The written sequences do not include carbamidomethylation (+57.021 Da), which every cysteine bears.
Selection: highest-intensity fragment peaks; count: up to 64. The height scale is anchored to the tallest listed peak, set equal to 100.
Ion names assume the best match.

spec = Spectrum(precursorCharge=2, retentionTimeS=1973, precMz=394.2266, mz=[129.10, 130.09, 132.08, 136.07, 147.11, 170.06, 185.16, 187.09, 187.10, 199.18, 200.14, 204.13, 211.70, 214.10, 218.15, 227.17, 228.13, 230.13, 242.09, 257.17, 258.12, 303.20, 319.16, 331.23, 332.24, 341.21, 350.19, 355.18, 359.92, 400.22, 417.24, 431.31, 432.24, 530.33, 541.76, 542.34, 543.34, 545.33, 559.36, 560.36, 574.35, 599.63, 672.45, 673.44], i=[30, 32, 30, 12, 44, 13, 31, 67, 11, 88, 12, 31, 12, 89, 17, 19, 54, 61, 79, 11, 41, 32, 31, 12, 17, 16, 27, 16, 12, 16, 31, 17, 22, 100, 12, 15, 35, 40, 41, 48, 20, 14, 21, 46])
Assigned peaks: 147.11 -> y1+, 204.13 -> y2+, 303.20 -> y3+, 417.24 -> y4+, 530.33 -> y5+, 258.12 -> b2+, 129.10 -> y1-H2O+, 130.09 -> y1-NH3+, 187.10 -> y2-NH3+, 400.22 -> y4-NH3+, 350.19 -> y6-NH3++, 230.13 -> a2+
Suggested sequence: AWLNVGK
Posterior probability: 99%
Molecular formula: C37H58N10O9 | Mass error: -0.2 ppm | Matched intensity: 32% | Cleavages seen: 5 of 6 | Observed mass: 786.439 Da

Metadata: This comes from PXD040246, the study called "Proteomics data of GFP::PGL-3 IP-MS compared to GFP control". Species sampled: Caenorhabditis elegans. Sample conditions: material: embryos; treatment: heat stress (26 °C); extract: GFP-Trap immunoprecipitation. The digesting enzyme was trypsin. Recorded with HCD fragmentation (instrument: Orbitrap Exploris 480).